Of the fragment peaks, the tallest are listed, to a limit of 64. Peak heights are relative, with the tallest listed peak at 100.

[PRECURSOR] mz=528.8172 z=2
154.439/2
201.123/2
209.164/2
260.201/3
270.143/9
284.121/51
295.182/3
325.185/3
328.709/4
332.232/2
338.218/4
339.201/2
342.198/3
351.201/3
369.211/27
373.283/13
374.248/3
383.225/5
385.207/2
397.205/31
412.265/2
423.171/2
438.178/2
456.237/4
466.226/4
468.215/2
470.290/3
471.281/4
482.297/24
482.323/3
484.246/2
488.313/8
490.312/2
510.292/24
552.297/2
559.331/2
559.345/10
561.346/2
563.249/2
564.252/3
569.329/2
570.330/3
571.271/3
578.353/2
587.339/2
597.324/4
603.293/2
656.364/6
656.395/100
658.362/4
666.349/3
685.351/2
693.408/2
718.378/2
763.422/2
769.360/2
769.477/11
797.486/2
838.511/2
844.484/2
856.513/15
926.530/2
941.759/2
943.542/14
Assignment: LSSLPADLLK (prob. 99%)
Theoretical neutral mass: 1055.6227 Da
Explained intensity: 62%
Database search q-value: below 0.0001
Residues the ladder does not order: L9-K10
Identified fragments:
* 201.123 = b2
* 260.201 = y2
* 270.143 = b3-H2O
* 328.709 = y6 2+
* 369.211 = internal SLPA
* 373.283 = y3
* 383.225 = b4-H2O
* 385.207 = internal SSLP
* 397.205 = internal LPAD
* 470.290 = y4-H2O
* 471.281 = y4-NH3
* 488.313 = y4
* 510.292 = internal PADLL
* 559.345 = y5
* 569.329 = b6
* 656.395 = y6
* 666.349 = b7-H2O
* 769.477 = y7
* 838.511 = y8-H2O
* 856.513 = y8
* 926.530 = y9-NH3
* 943.542 = y9

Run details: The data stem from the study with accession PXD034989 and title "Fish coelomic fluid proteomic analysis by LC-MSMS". Peptides were generated by digestion with trypsin. Spectra were acquired on timsTOF Pro.